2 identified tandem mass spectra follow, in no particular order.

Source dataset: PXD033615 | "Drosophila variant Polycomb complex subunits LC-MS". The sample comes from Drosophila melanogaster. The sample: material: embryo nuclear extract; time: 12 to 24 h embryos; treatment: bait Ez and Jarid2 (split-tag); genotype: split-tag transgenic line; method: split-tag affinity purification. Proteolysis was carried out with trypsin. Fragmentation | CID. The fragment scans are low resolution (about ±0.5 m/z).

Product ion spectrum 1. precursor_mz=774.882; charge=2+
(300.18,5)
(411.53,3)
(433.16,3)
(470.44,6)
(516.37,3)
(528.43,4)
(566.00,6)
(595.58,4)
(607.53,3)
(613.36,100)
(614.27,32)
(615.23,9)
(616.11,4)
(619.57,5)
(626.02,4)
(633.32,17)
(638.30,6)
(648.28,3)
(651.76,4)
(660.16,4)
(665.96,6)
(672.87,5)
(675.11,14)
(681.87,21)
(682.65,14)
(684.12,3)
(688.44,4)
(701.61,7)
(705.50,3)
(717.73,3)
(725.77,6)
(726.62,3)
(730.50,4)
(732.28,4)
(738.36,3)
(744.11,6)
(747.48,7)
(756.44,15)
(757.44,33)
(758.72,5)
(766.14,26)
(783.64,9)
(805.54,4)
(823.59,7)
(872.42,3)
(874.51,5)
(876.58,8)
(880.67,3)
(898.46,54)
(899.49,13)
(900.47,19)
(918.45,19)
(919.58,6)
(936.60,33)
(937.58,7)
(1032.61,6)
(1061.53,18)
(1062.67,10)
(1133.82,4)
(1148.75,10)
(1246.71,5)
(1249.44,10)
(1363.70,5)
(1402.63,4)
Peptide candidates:
- AEVTSYN(deam)GIPSGPQK - near certain
Modified residues: deamidation on N7
Organism: Drosophila melanogaster
Matched peaks: [(300.18, "b3"), (470.44, "b5-18"), (516.37, "y5"), (613.36, "y6"), (614.27, "y6+i"), (633.32, "b6-18"), (675.11, "y13^2"), (738.36, "a7"), (766.14, "parent-18^2"), (783.64, "y8"), (898.46, "y9"), (899.49, "y9+i"), (918.45, "b9-18"), (936.60, "b9"), (937.58, "b9+i"), (1061.53, "y10"), (1062.67, "y10+i"), (1148.75, "y11"), (1246.71, "a13"), (1249.44, "y12"), (1402.63, "b14")]

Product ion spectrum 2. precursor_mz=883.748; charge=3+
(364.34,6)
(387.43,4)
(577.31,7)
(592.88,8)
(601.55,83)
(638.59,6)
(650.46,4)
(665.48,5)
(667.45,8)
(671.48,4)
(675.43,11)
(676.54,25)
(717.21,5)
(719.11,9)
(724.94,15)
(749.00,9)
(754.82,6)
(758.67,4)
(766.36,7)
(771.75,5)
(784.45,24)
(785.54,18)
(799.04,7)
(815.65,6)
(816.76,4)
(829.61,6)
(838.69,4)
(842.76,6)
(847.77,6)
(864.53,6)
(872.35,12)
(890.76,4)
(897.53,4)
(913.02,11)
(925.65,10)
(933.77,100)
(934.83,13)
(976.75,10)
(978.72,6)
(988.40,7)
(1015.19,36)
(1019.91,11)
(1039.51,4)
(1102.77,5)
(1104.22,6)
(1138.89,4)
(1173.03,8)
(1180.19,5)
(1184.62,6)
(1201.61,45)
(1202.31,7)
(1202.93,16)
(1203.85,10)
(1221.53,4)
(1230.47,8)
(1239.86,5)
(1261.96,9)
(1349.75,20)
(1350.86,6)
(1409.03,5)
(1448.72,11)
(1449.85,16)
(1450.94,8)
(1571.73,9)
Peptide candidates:
- SGDVDFYPN(deam)GPAAGVPGASNVVEAAMR - very likely
Modified residues: deamidation on N9
Organism: Drosophila melanogaster
Matched peaks: [(577.31, "y5"), (601.55, "y12^2"), (675.43, "b14^2"), (676.54, "y6"), (724.94, "b15^2"), (766.36, "b7-18"), (784.45, "b7"), (799.04, "y17^2"), (933.77, "y20^2"), (976.75, "y9"), (1015.19, "y21^2"), (1184.62, "y12-17"), (1201.61, "y12"), (1221.53, "b12"), (1349.75, "b14"), (1350.86, "b14+i"), (1448.72, "b15")]